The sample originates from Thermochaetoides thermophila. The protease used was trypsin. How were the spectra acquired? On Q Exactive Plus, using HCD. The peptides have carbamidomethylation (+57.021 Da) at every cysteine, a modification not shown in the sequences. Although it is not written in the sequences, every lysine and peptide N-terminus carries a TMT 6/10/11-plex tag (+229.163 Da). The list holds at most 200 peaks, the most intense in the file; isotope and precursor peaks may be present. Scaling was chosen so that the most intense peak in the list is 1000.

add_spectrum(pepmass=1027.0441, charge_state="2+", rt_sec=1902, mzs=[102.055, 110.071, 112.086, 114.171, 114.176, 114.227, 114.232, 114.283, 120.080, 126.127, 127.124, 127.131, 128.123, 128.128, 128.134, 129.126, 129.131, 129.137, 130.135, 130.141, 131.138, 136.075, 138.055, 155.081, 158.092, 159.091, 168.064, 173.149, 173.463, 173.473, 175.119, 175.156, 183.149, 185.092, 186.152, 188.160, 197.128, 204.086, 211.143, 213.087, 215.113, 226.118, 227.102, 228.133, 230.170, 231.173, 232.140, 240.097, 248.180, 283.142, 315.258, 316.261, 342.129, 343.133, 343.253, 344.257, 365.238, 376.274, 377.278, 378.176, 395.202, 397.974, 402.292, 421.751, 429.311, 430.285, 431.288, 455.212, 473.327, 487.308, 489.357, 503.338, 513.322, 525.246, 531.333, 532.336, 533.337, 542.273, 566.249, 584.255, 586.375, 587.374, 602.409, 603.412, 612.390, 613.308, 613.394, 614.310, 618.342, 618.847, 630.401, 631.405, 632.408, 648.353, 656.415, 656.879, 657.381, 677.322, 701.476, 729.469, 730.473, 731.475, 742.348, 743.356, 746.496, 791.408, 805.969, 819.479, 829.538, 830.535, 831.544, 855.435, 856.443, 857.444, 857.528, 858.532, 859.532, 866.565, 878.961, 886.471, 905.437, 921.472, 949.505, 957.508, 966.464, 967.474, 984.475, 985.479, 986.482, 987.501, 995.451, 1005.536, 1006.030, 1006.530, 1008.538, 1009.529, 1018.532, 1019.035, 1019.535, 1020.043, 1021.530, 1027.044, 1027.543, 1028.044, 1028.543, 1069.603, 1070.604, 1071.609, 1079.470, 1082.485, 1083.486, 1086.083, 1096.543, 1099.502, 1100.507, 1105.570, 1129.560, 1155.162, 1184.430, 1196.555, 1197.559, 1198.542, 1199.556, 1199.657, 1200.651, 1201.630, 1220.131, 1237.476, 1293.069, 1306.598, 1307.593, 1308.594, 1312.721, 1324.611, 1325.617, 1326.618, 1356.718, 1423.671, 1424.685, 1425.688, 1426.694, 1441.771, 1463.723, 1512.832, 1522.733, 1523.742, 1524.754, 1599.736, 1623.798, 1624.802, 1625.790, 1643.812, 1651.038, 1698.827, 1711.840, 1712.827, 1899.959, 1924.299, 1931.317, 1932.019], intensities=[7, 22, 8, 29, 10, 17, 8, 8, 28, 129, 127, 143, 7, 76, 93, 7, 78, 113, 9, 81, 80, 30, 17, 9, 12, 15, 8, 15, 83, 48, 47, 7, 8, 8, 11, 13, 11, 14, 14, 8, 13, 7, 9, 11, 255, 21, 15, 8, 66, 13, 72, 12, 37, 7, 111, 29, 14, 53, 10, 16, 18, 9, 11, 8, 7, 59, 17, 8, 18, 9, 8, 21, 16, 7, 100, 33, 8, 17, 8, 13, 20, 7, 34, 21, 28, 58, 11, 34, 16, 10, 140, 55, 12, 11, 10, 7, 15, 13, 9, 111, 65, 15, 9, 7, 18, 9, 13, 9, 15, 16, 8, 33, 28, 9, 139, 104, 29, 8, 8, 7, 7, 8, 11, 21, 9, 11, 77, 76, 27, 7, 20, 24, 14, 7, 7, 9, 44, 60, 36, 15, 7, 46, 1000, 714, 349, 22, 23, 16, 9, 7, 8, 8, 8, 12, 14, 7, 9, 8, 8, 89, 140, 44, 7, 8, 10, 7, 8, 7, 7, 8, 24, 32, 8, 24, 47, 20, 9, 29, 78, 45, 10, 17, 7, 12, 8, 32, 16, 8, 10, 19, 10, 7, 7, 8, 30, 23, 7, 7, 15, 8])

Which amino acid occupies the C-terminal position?
Arginine, symbol R.

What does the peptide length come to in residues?
Its length is 16 residues.

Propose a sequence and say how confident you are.
LSTVVQPDELEAFYGR
Confidence: confident

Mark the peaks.
102.055 imm E, 112.086 imm R-17, 120.080 imm F, 126.127 reporter, 127.124 reporter, 127.131 reporter, 128.123 reporter, 128.128 reporter, 128.134 reporter, 129.126 reporter, 129.131 reporter, 129.137 reporter, 130.135 reporter, 130.141 reporter, 131.138 reporter, 136.075 imm Y, 158.092 y1-17, 175.119 y1, 185.092 int PD-28, 213.087 int PD, 215.113 y2-17, 226.118 int QP, 228.133 int VQ, 230.170 whole tag, 231.173 whole tag iso1, 232.140 y2, 315.258 a1, 316.261 a1 iso1, 342.129 int PDE, 343.133 int PDE iso1, 343.253 b1, 344.257 b1 iso1, 378.176 y3-17, 395.202 y3, 402.292 a2, 430.285 b2, 431.288 b2 iso1, 455.212 int PDEL, 503.338 a3, 513.322 b3-18, 525.246 y4-17, 531.333 b3, 532.336 b3 iso1, 533.337 b3 iso2, 542.273 y4, 584.255 int PDELE, 602.409 a4, 603.412 a4 iso1, 612.390 b4-18, 613.308 y5, 613.394 b4-18 iso1, 614.310 y5 iso1, 630.401 b4, 631.405 b4 iso1, 632.408 b4 iso2, 701.476 a5, 729.469 b5, 730.473 b5 iso1, 731.475 b5 iso2, 742.348 y6, 743.356 y6 iso1, 855.435 y7, 856.443 y7 iso1, 857.444 y7 iso2, 857.528 b6, 858.532 b6 iso1, 859.532 b6 iso2, 966.464 y8-18, 984.475 y8, 985.479 y8 iso1, 986.482 y8 iso2, 1018.532 p-17(2+), 1019.035 p-17(2+) iso1, 1019.535 p-17(2+) iso2, 1020.043 p-17(2+) iso3, 1027.044 p(2+), 1069.603 b8, 1070.604 b8 iso1, 1071.609 b8 iso2, 1082.485 y9-17, 1083.486 y9-17 iso1, 1099.502 y9, 1100.507 y9 iso1, 1196.555 y10, 1306.598 y11-18, 1307.593 y11-17, 1308.594 y11-17 iso1, 1324.611 y11, 1423.671 y12, 1623.798 y14, 1624.802 y14 iso1

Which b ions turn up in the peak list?
b1, b2, b3, b4, b5, b6 and b8.

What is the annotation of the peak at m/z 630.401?
m/z 630.401 represents b4, namely the first 4 residues (LSTV), charge 1+.

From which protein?
Uncharacterized protein (CTHT_0048610, G0SB22, Chaetomium thermophilum), residues 90 to 105.